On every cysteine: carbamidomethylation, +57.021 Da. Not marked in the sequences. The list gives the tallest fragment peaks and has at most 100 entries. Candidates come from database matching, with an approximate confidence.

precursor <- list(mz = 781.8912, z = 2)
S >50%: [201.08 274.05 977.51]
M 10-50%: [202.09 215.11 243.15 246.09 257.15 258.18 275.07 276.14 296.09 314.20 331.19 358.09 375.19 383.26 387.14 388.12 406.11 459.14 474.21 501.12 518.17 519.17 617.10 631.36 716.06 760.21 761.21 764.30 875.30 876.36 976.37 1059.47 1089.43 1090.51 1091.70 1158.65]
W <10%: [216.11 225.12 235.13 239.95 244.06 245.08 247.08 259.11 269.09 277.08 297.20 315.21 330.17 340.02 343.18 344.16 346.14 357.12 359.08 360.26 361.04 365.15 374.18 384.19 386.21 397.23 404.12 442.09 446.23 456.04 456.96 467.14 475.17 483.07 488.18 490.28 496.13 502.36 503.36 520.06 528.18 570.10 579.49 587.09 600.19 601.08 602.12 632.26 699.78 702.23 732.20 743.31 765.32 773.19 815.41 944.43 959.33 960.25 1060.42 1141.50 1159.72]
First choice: TVLCITDELNQEK
Match confidence: 0.99
Modified residues: only the fixed ones | Monoisotopic mass: 1561.7658 Da | Error: +1.3 ppm | Share of listed intensity explained: 28% | Backbone bonds with an ion: 9 of 12 | From protein: Uncharacterized protein YeaA (yeaA, O34803) | Protein's organism: Bacillus subtilis | Precursor neutral mass: 1561.768 Da | Order not fixed by the main ion series: T1-V2, Q11-K13
Explained peaks: b2 = 201.08 | b3-H2O = 296.09 | b3 = 314.20 | y3-H2O = 386.21 | y3-NH3 = 387.14 | y3 = 404.12 | a4 = 446.23 | b4 = 474.21 | y4-NH3 = 501.12 | y4 = 518.17 | y4 M+1 = 519.17 | y5 = 631.36 | y6-NH3 = 743.31 | y6 = 760.21 | y6 M+1 = 761.21 | y7 = 875.30 | y8-NH3 = 959.33 | y8 = 976.37 | y9 = 1089.43 | b10-H2O = 1141.50

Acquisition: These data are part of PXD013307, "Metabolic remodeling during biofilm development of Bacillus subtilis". The biological source of the sample is Bacillus subtilis subsp. subtilis NCIB 3610 = ATCC 6051 = DSM 10. The sample: strain: NCIB 3610; material: pellicle biofilm cells; time: 28 h. Digest: trypsin. Fragmentation | HCD. The fragment scans are low resolution (about ±0.5 m/z).